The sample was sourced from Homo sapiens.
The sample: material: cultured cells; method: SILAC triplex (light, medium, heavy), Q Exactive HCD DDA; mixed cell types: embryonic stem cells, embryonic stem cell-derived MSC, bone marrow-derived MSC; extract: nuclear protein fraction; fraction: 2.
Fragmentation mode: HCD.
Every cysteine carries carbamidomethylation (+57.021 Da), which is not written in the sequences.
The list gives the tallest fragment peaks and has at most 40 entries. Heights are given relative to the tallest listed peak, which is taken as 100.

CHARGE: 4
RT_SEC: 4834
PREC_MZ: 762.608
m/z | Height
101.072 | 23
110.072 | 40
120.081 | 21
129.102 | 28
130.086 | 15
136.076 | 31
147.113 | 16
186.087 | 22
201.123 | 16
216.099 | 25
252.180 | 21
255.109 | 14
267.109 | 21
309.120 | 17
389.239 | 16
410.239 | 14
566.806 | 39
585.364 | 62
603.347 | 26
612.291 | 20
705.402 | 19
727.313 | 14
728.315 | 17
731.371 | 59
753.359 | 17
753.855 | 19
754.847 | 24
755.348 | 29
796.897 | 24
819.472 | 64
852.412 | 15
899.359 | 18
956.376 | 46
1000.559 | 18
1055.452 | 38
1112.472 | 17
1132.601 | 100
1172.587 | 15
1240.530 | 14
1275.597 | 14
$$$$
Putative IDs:
#1 FGHNGVDGN[Deamidated]GVGQSQAGSGSTPSEPHPVLEK	high
Elemental formula: C128H195N39O48
Explained intensity: 68%
Cleavages seen: 13 of 30
Species: Homo sapiens
Observed mass: 3046.403 Da
Fragment assignments:
| m/z | ion |
|---|---|
| 147.113 | y1 +K |
| 389.239 | y3 +LE |
| 585.364 | y5 +PV |
| 819.472 | y7 +PH |
| 410.239 | y7++ |
| 1132.601 | y10 +PSE |
| 566.806 | y10++ |
| 796.897 | y16++ |
| 612.291 | b6 |
| 727.313 | b7 +D |
| 899.359 | b9 +GN[Deamidated] |
| 956.376 | b10 +G |
| 1055.452 | b11 +V |
| 1112.472 | b12 +G |
| 1240.530 | b13 +Q |
| 728.315 | b15++ +SQ |
| 129.102 | y1-H2O |
| 130.086 | y1-NH3 |
| 705.402 | y6-NH3 |
| 852.412 | y17-NH3++ |
| 186.087 | internal GQ |
| 216.099 | internal QS |
| 101.072 | imm. Q |
| 110.072 | imm. H |
| 120.081 | imm. F |